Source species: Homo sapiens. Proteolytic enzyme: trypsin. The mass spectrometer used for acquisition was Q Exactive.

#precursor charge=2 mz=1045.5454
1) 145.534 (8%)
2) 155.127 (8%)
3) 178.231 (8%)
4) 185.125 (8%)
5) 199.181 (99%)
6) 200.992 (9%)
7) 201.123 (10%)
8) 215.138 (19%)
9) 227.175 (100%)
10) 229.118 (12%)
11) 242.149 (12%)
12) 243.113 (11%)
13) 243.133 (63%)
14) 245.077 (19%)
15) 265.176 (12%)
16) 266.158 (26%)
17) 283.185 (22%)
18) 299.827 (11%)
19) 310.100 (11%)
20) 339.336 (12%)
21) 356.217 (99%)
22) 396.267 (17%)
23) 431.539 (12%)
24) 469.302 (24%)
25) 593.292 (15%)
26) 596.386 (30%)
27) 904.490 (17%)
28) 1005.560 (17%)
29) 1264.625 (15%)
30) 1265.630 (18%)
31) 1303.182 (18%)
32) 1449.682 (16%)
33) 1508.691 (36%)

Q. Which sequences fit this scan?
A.
- LLELLDEGSDFFDSLLQK[Label:13C(6)15N(2)] | very strong, 99%

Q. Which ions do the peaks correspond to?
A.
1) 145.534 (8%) [?]
2) 155.127 (8%) [y1]
3) 178.231 (8%) [?]
4) 185.125 (8%) [?]
5) 199.181 (99%) [a2]
6) 200.992 (9%) [?]
7) 201.123 (10%) [int SL]
8) 215.138 (19%) [int LE-28]
9) 227.175 (100%) [b2]
10) 229.118 (12%) [int LD]
11) 242.149 (12%) [int LQ]
12) 243.113 (11%) [?]
13) 243.133 (63%) [int LE]
14) 245.077 (19%) [int DE]
15) 265.176 (12%) [y2-18]
16) 266.158 (26%) [y2-17]
17) 283.185 (22%) [y2]
18) 299.827 (11%) [?]
19) 310.100 (11%) [?]
20) 339.336 (12%) [?]
21) 356.217 (99%) [b3]
22) 396.267 (17%) [y3]
23) 431.539 (12%) [?]
24) 469.302 (24%) [b4]
25) 593.292 (15%) [?]
26) 596.386 (30%) [y5]
27) 904.490 (17%) [?]
28) 1005.560 (17%) [y8]
29) 1264.625 (15%) [y11]
30) 1265.630 (18%) [y11 iso1]
31) 1303.182 (18%) [?]
32) 1449.682 (16%) [?]
33) 1508.691 (36%) [y13]

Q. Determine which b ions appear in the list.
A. b2, b3 and b4.

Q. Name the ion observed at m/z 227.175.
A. The peak at m/z 227.175 is assigned to b2, which represents the first 2 residues (LL), charge 1+.

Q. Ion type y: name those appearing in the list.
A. y1, y2, y3, y5, y8, y11 and y13.